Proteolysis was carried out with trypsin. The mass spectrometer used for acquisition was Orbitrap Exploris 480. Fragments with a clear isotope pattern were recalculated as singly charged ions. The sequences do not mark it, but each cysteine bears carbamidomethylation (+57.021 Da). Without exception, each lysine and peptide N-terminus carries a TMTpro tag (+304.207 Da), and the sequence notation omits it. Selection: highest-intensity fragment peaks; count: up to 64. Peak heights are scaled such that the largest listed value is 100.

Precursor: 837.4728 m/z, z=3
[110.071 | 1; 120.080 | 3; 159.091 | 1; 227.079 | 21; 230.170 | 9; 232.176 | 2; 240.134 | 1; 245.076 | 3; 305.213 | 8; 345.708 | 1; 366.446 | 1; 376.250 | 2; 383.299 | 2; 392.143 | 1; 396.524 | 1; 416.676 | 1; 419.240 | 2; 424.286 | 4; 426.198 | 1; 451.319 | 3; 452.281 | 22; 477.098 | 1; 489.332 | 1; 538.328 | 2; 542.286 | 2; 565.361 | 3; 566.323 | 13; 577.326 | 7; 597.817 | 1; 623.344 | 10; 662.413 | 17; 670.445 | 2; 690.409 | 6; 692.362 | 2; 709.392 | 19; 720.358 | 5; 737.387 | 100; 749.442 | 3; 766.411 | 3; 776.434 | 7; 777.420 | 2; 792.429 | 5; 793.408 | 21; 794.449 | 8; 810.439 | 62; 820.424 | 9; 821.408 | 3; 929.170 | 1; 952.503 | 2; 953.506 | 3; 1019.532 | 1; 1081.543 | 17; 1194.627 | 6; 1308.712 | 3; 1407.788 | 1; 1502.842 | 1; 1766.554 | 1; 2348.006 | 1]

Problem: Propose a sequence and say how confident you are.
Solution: ASNIFDELIVGVAQSPNK
Confidence: very high

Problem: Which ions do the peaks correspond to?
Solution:
- 120.080: immonium F
- 305.213: tag ion
- 376.250: b1
- 451.319: y1
- 565.361: y2
- 577.326: b3
- 662.413: y3
- 690.409: b4
- 749.442: y4
- 952.503: b6
- 1081.543: b7
- 1194.627: b8

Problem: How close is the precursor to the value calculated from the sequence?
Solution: Expected m/z 837.4752; deviation -2.9 ppm.

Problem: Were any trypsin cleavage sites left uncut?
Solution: Zero.

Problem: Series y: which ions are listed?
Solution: y1, y2, y3 and y4.